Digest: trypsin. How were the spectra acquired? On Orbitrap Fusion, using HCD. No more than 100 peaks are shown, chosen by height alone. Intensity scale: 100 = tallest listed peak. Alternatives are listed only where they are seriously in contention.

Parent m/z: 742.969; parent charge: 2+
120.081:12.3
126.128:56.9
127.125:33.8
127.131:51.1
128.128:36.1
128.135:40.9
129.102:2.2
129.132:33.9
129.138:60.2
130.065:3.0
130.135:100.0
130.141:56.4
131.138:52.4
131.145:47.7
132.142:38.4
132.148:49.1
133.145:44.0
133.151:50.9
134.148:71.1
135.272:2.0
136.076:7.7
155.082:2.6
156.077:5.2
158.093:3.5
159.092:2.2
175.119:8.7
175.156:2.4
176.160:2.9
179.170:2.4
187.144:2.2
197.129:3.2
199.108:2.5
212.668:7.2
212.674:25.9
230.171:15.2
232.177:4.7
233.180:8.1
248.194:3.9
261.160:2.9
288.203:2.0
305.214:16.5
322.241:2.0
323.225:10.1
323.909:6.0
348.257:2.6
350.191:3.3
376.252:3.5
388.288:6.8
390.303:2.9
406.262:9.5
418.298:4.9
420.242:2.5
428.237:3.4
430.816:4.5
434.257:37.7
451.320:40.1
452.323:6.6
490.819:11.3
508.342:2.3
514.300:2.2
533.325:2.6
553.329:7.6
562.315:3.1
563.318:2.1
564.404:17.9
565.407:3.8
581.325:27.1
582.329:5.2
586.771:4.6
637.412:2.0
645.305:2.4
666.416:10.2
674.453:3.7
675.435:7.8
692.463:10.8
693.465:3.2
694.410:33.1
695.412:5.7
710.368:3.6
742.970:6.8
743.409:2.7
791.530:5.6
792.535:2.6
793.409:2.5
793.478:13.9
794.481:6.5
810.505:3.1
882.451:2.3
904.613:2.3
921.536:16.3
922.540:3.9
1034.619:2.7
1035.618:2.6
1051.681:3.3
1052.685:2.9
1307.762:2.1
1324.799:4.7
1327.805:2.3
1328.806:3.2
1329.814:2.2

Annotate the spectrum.
120.081  immonium F
126.128  reporter ion
127.125  reporter ion
127.131  reporter ion
128.128  reporter ion
128.135  reporter ion
129.132  reporter ion
129.138  reporter ion
130.135  reporter ion
130.141  reporter ion
131.138  reporter ion
131.145  reporter ion
132.142  reporter ion
132.148  reporter ion
133.145  reporter ion
133.151  reporter ion
134.148  reporter ion
261.160  int. FL
305.214  whole tag
406.262  a1
434.257  b1
451.320  y1
452.323  y1 13C
553.329  a2
564.404  y2
565.407  y2 13C
581.325  b2
582.329  b2 13C
666.416  a3
674.453  y3-H2O
675.435  y3-NH3
692.463  y3
693.465  y3 13C
694.410  b3
695.412  b3 13C
742.970  precursor^2
791.530  y4
792.535  y4 13C
793.478  b4
794.481  b4 13C
904.613  y5
921.536  b5
922.540  b5 13C
1034.619  b6
1035.618  b6 13C
1051.681  y6
1052.685  y6 13C

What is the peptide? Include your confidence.
1. (+304.21)-EFLVQLK(+304.21)	0.99

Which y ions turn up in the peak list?
y1, y2, y3, y4, y5 and y6.

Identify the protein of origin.
Phosphatidylinositol 5-phosphate 4-kinase type-2 gamma (Pip4k2c, O88370), residues 271 to 277; number of other genes with the same peptide: 1.